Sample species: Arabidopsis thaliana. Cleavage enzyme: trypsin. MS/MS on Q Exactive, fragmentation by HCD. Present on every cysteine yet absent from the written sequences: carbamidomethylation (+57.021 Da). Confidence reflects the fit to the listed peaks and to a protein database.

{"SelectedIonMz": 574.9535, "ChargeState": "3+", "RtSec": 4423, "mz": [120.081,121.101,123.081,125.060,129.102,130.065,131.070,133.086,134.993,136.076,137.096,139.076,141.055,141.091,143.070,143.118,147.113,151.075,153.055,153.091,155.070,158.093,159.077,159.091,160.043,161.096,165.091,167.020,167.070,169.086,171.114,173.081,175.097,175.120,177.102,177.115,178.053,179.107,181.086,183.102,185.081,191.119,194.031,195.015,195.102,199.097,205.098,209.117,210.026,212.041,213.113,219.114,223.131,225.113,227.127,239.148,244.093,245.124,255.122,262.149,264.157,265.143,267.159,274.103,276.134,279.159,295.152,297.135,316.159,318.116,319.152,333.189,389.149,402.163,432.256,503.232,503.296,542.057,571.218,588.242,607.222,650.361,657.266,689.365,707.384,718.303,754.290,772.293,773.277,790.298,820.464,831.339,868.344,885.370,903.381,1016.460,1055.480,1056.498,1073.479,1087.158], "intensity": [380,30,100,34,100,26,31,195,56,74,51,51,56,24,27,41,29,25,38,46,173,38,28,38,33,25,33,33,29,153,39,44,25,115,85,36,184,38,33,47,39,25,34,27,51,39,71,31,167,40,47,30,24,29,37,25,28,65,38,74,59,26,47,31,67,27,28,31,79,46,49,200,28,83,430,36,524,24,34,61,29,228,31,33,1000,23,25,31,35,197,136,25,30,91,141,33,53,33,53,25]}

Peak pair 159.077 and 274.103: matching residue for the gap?
The observed gap, 115.026, agrees with the residue mass of aspartate (D), 115.027.

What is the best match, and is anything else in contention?
TGDQWSDLLGFAVASR
Match probability: 99%

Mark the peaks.
120.081 → immonium F
143.118 → internal LG-28
158.093 → y1-17
159.077 → b2
159.091 → immonium W
171.114 → internal LG
175.120 → y1
177.102 → internal GF-28
191.119 → internal FA-28
205.098 → internal GF
219.114 → internal FA
244.093 → internal DQ
245.124 → y2-17
262.149 → y2
274.103 → b3
276.134 → internal GFA
316.159 → y3-17
333.189 → y3
402.163 → b4
432.256 → y4
503.296 → y5
571.218 → b5-17
588.242 → b5
650.361 → y6
657.266 → b6-18
689.365 → y7-18
707.384 → y7
772.293 → b7-18
773.277 → b7-17
790.298 → b7
820.464 → y8
885.370 → b8-18
903.381 → b8
1016.460 → b9
1055.480 → b10-18
1073.479 → b10

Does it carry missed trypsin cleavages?
Zero missed sites.

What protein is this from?
(thale cress) hypothetical protein (AT9943_LOCUS17021, A0A7G2F1H0), residues 229 to 244 (other genes whose proteins hold it: 2).